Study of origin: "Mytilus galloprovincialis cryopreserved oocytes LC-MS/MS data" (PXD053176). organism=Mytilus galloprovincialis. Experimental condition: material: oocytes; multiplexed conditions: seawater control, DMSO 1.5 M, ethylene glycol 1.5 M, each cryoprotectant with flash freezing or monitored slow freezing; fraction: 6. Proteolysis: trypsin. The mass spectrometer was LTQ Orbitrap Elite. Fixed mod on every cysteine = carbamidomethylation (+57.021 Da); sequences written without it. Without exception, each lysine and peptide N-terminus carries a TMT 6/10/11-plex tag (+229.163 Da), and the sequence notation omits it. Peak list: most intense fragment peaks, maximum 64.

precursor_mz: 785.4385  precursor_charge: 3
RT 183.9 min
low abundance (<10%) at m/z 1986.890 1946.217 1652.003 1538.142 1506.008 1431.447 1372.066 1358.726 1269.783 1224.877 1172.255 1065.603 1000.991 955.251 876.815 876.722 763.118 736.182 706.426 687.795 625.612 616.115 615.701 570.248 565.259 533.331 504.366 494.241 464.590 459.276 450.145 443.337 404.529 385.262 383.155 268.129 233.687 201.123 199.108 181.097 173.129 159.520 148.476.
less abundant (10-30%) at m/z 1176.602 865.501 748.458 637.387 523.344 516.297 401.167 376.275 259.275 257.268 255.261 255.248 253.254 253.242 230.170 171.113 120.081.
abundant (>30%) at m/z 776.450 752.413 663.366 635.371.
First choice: AGTGFLPTSDLSLIDNFK (99%)
Calculated monoisotopic mass: 2353.2935 Da | Backbone bonds with an ion: 10 of 17 | Taxon: Mytilus galloprovincialis | Precursor neutral mass: 2353.294 Da | Residues whose order the peaks leave open: A1-T3, P7-D10, L11-L13
Peak identities:
* 376.275 = y1
* 523.344 = y2
* 637.387 = y3
* 752.413 = y4
* 865.501 = y5
* 459.276 = b3
* 516.297 = b4
* 663.366 = b5
* 776.450 = b6
* 1176.602 = b10
* 1358.726 = b12-H2O
* 635.371 = a5
* 748.458 = a6
* 171.113 = PT-CO internal
* 173.129 = LS-CO internal
* 181.097 = PT-H2O internal
* 199.108 = PT internal
* 201.123 = LS internal
* 401.167 = PTSD internal
* 120.081 = imm(F)
* 230.170 = whole tag